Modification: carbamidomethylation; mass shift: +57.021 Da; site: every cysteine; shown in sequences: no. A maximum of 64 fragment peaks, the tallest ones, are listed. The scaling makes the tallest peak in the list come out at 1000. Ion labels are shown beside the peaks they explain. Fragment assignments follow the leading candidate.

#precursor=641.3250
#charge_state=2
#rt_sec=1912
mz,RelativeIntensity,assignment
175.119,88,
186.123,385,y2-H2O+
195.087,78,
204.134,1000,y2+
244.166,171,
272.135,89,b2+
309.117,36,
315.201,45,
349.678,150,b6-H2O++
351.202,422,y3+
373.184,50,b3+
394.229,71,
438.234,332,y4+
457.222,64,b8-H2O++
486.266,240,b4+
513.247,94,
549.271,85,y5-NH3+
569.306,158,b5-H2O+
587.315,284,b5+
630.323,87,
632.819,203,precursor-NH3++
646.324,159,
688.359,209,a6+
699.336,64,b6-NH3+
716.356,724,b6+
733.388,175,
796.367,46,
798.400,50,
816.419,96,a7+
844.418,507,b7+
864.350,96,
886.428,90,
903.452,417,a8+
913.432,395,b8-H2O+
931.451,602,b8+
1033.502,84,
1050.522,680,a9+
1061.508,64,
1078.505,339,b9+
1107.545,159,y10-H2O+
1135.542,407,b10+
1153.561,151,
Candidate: RDTITEQSFGK - 99%
Chemical formula: C54H88N16O20
Theoretical neutral mass: 1280.6361 Da
Precursor error: -0.5 ppm
Share of listed intensity explained: 84%
Bonds covered: 9 of 10
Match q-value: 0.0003
Observed mass: 1280.635 Da
Residues whose order the peaks leave open: R1-D2

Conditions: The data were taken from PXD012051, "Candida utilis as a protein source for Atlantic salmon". Species of origin: Salmo salar. Experimental condition: material: blood plasma. Protein cleavage by trypsin. MS used: Q Exactive.